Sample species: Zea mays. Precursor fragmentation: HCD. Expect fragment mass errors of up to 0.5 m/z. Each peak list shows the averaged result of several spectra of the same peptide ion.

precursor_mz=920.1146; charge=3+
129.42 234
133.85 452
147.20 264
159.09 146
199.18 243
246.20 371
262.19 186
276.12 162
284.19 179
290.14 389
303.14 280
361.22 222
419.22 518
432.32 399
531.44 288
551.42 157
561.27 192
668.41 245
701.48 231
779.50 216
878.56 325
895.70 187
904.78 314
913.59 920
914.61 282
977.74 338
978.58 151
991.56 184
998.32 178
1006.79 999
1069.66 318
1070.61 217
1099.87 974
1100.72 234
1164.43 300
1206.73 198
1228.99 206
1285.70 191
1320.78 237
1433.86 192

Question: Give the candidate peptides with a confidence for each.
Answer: AAC[+57.0215]EEWGFFQVINHGVPDAVVADVK
Posterior probability: 99%

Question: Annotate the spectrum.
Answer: 147.20 = y1, 246.20 = y2, 361.22 = y3, 432.32 = y4, 531.44 = y5, 701.48 = y7, 913.59 = y9, 1069.66 = y11, 1206.73 = y12, 1320.78 = y13, 1433.86 = y14, 904.78 = y17++, 977.74 = y18++, 1006.79 = y19++, 1099.87 = y20++, 1228.99 = y22++, 303.14 = b3, 561.27 = b5, 895.70 = y17-H2O++ or y9-H2O, 1164.43 = y21++ or b21++, 159.09 = imm(W), 914.61 = y9 M+1, 1070.61 = y11 M+1

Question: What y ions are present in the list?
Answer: y1, y2, y3, y4, y5, y7, y9, y11, y12, y13, y14, y17, y18, y19, y20 and y22.

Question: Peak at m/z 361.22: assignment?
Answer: m/z 361.22, ion y3, the last 3 residues (DVK), charge 1+.

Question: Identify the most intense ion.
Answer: m/z 1006.79 represents y19++, namely the last 19 residues (GFFQVINHGVPDAVVADVK), charge 2+.